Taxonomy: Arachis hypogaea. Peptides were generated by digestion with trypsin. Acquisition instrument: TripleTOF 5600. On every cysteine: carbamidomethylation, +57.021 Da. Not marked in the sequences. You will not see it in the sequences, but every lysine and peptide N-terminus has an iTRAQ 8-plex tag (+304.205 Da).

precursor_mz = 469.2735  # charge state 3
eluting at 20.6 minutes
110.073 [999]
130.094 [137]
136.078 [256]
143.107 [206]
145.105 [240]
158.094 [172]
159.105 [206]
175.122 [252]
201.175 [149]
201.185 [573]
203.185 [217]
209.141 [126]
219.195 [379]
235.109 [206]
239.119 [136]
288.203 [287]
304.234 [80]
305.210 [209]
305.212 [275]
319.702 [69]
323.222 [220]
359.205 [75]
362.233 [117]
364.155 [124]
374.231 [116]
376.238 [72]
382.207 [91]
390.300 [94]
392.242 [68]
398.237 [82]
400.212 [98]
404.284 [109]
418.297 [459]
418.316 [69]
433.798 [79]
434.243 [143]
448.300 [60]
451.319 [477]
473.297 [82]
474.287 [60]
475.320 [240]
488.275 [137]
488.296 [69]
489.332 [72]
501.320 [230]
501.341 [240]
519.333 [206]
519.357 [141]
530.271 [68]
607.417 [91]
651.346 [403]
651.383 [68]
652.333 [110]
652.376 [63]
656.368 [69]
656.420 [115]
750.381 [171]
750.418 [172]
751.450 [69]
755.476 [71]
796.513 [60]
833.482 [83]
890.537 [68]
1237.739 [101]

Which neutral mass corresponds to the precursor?
The m/z less the proton mass (1.00728), all multiplied by 3, is 1404.799 Da.

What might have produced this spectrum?
LTHVYAELR
Probability correct: 0.98
Alternative assignments: nothing close

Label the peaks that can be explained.
110.073 -> imm H | 136.078 -> imm Y | 158.094 -> y1-NH3+ | 175.122 -> y1+ | 288.203 -> y2+ | 305.212 -> tag ion | 319.702 -> b3-H2O++ | 390.300 -> a1+ | 400.212 -> y3-NH3+ | 418.297 -> b1+ | 488.275 -> y4+ | 501.341 -> b2-H2O+ | 651.346 -> y5+ | 750.418 -> y6+ | 755.476 -> b4+

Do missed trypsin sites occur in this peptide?
Missed sites: 0.